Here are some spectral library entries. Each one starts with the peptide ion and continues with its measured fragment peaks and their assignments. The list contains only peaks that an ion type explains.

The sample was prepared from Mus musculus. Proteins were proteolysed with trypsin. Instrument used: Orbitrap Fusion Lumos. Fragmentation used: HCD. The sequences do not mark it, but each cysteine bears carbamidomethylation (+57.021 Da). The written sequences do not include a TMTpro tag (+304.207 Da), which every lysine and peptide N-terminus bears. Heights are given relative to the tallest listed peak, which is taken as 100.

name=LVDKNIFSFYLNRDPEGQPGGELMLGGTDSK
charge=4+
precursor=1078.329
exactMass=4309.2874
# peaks
Mz 212.103 Int 6 <internal-PGG>
Mz 305.215 Int 27 <cleaved tag>
Mz 341.146 Int 27 <internal-PGGE>
Mz 390.303 Int 10 <a1>
Mz 418.299 Int 28 <b1>
Mz 451.320 Int 31 <y1>
Mz 454.230 Int 13 <internal-PGGEL>
Mz 517.367 Int 12 <b2>
Mz 532.854 Int 5 <b4²⁺>
Mz 538.353 Int 72 <y2>
Mz 585.270 Int 9 <internal-PGGELM>
Mz 589.874 Int 27 <b5²⁺>
Mz 632.392 Int 31 <b3>
Mz 646.416 Int 23 <b6²⁺>
Mz 653.380 Int 30 <y3>
Mz 719.952 Int 12 <b7²⁺>
Mz 754.424 Int 17 <y4>
Mz 763.469 Int 9 <b8²⁺>
Mz 778.777 Int 7 <b14³⁺>
Mz 779.109 Int 12 <b14³⁺ 13C>
Mz 811.449 Int 36 <y5>
Mz 827.998 Int 6 <b9-H2O²⁺>
Mz 836.999 Int 6 <b9²⁺>
Mz 850.456 Int 8 <y6-H2O>
Mz 868.471 Int 100 <y6>
Mz 915.834 Int 13 <b18³⁺>
Mz 916.169 Int 29 <b18³⁺ 13C>
Mz 918.531 Int 6 <b10²⁺>
Mz 919.033 Int 7 <b10²⁺ 13C>
Mz 981.555 Int 38 <y7>
Mz 1029.215 Int 20 <b22³⁺>
Mz 1029.550 Int 46 <b22³⁺ 13C>
Mz 1066.907 Int 6 <b23³⁺>
Mz 1112.597 Int 18 <y8>
Mz 1159.152 Int 5 <b14-NH3²⁺>
Mz 1167.662 Int 19 <b14²⁺>
Mz 1225.683 Int 6 <y9>
Mz 1280.715 Int 5 <b16²⁺>
Mz 1281.205 Int 11 <b16²⁺ 13C>
Mz 1373.248 Int 20 <b18²⁺>
Mz 1565.824 Int 8 <y13>
Est. probability: 0.99

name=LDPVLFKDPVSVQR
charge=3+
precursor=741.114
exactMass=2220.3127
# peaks
Mz 120.081 Int 7 <imm(F)>
Mz 175.119 Int 13 <y1>
Mz 284.161 Int 4 <internal-PVS>
Mz 305.215 Int 11 <cleaved tag>
Mz 390.303 Int 4 <a1>
Mz 418.299 Int 12 <b1>
Mz 533.327 Int 46 <b2>
Mz 668.379 Int 4 <y6-NH3>
Mz 685.399 Int 100 <y6>
Mz 690.403 Int 4 <y9²⁺>
Mz 729.448 Int 6 <b4>
Mz 768.969 Int 26 <b8²⁺>
Mz 842.534 Int 4 <b5>
Mz 845.005 Int 45 <y12²⁺>
Mz 902.523 Int 5 <y13²⁺>
Mz 1004.612 Int 9 <internal-PVLFKD>
Mz 1232.728 Int 3 <y8>
Mz 1379.797 Int 8 <y9>
Est. probability: 0.99

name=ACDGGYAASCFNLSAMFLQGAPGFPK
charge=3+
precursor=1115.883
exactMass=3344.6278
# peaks
Mz 120.081 Int 14 <imm(F)>
Mz 136.076 Int 6 <imm(Y)>
Mz 155.081 Int 9 <internal-PG>
Mz 186.087 Int 3 <internal-QG>
Mz 233.164 Int 3 <internal-FL-CO>
Mz 248.070 Int 5 <internal-SC>
Mz 261.159 Int 3 <internal-FL>
Mz 274.690 Int 4 <y2²⁺>
Mz 302.149 Int 4 <internal-PGF>
Mz 305.215 Int 9 <cleaved tag>
Mz 376.251 Int 6 <b1>
Mz 451.320 Int 19 <y1>
Mz 536.285 Int 4 <b2>
Mz 548.373 Int 100 <y2>
Mz 651.310 Int 16 <b3>
Mz 695.440 Int 9 <y3>
Mz 752.464 Int 5 <y4>
Mz 765.353 Int 14 <b5>
Mz 849.516 Int 84 <y5>
Mz 928.415 Int 26 <b6>
Mz 999.453 Int 34 <b7>
Mz 1070.488 Int 39 <b8>
Mz 1139.509 Int 7 <b9-H2O>
Mz 1157.513 Int 16 <b9>
Mz 1317.557 Int 6 <b10>
Mz 1578.668 Int 4 <b12>
Est. probability: 0.99

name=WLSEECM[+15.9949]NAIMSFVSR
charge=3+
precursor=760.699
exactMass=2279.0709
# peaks
Mz 102.055 Int 16 <imm(E)>
Mz 120.081 Int 10 <imm(F)>
Mz 175.119 Int 26 <y1>
Mz 245.125 Int 10 <y2-NH3>
Mz 262.085 Int 17 <internal-M[+15.9949]N>
Mz 262.151 Int 21 <y2>
Mz 290.081 Int 6 <internal-EC>
Mz 305.215 Int 12 <cleaved tag>
Mz 308.073 Int 7 <internal-CM[+15.9949]>
Mz 334.177 Int 5 <internal-SFV>
Mz 344.193 Int 6 <y3-NH3>
Mz 348.137 Int 6 <internal-MSF-H2O>
Mz 361.220 Int 17 <y3>
Mz 366.149 Int 6 <internal-MSF>
Mz 422.117 Int 13 <internal-CM[+15.9949]N>
Mz 463.298 Int 13 <a1>
Mz 491.295 Int 48 <b1>
Mz 508.290 Int 19 <y4>
Mz 595.320 Int 43 <y5>
Mz 604.379 Int 71 <b2>
Mz 673.400 Int 17 <b3-H2O>
Mz 691.409 Int 45 <b3>
Mz 708.353 Int 7 <y6-H2O>
Mz 726.361 Int 100 <y6>
Mz 792.462 Int 7 <a4>
Mz 802.443 Int 12 <b4-H2O>
Mz 820.453 Int 51 <b4>
Mz 839.445 Int 98 <y7>
Mz 910.479 Int 31 <y8>
Mz 921.498 Int 14 <a5>
Mz 931.492 Int 6 <b5-H2O>
Mz 949.497 Int 62 <b5>
Mz 1007.502 Int 6 <y9-NH3>
Mz 1024.527 Int 30 <y9>
Mz 1081.535 Int 5 <a6>
Mz 1107.567 Int 11 <y10-CH4SO>
Mz 1109.528 Int 21 <b6>
Est. probability: 0.99

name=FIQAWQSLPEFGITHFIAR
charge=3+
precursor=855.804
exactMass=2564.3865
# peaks
Mz 101.071 Int 9 <imm(Q)>
Mz 110.071 Int 6 <imm(H)>
Mz 120.081 Int 11 <imm(F)>
Mz 159.092 Int 67 <imm(W)>
Mz 175.119 Int 7 <y1>
Mz 198.087 Int 15 <internal-QS-H2O>
Mz 199.107 Int 10 <internal-PE-CO>
Mz 216.098 Int 6 <internal-QS>
Mz 227.103 Int 12 <internal-PE>
Mz 230.129 Int 4 <internal-AW-CO>
Mz 258.124 Int 6 <internal-AW>
Mz 305.214 Int 8 <cleaved tag>
Mz 374.173 Int 4 <internal-PEF>
Mz 386.183 Int 6 <internal-QAW>
Mz 424.288 Int 8 <a1>
Mz 452.283 Int 31 <b1>
Mz 506.309 Int 8 <y4>
Mz 531.298 Int 4 <y9²⁺>
Mz 565.367 Int 33 <b2>
Mz 643.366 Int 11 <y5>
Mz 644.347 Int 5 <y11²⁺>
Mz 665.432 Int 4 <a3>
Mz 693.426 Int 52 <b3>
Mz 736.468 Int 6 <a4>
Mz 744.416 Int 14 <y6>
Mz 764.462 Int 100 <b4>
Mz 857.499 Int 5 <y7>
Mz 914.519 Int 21 <y8>
Mz 922.547 Int 9 <a5>
Mz 950.540 Int 21 <b5>
Mz 1061.587 Int 23 <y9>
Mz 1078.598 Int 5 <b6>
Mz 1147.621 Int 11 <b7-H2O>
Mz 1165.628 Int 5 <b7>
Mz 1190.631 Int 5 <y10>
Mz 1270.665 Int 5 <y11-NH3>
Mz 1287.684 Int 80 <y11>
Mz 1487.794 Int 7 <y13>
Mz 1488.810 Int 8 <y13 13C>
Est. probability: 0.99